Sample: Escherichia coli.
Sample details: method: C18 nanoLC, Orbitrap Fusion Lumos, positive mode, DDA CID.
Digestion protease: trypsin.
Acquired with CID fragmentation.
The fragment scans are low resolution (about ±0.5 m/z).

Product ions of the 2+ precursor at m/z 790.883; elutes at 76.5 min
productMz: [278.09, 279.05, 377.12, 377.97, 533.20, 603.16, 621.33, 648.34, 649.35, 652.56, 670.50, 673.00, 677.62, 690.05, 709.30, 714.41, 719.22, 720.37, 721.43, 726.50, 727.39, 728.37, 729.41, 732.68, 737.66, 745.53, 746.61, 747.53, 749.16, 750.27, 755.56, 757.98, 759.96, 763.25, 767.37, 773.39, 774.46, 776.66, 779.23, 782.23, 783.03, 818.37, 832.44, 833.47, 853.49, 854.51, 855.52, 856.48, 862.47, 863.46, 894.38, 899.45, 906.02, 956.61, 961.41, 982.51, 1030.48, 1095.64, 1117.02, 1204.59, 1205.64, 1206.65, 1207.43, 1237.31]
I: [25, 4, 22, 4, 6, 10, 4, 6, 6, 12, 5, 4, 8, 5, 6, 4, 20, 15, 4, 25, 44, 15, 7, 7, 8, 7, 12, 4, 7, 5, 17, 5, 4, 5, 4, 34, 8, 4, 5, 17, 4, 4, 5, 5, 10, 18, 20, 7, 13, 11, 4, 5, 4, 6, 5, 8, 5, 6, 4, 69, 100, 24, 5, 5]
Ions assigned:
533.20  y5
648.34  y6 +D
719.22  y7 +A
832.44  y8 +L
1204.59  y11 +PFQ
652.56  y12²⁺ +V
278.09  b2 +M(+31.99)N
377.12  b3 +V
621.33  b5 +PF
862.47  b7 +QL
603.16  b5-H2O
1030.48  b9-H2O
377.97  b3+i
Call: M(+31.99)NVPFQLADSALDK, high, 90%
Modified residues: dioxidation on M1
Chemical formula: C68H109N17O24S
Theoretical neutral mass: 1579.7552 Da
Backbone bonds with an ion: 7 of 13
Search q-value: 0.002
Source protein: Phosphoserine aminotransferase (serC, Q8XEA7)
Residues: 298-311
Organism: Escherichia coli
Observed mass: 1579.751 Da
Residues whose order the peaks leave open: M1-N2, P4-F5, S10-K14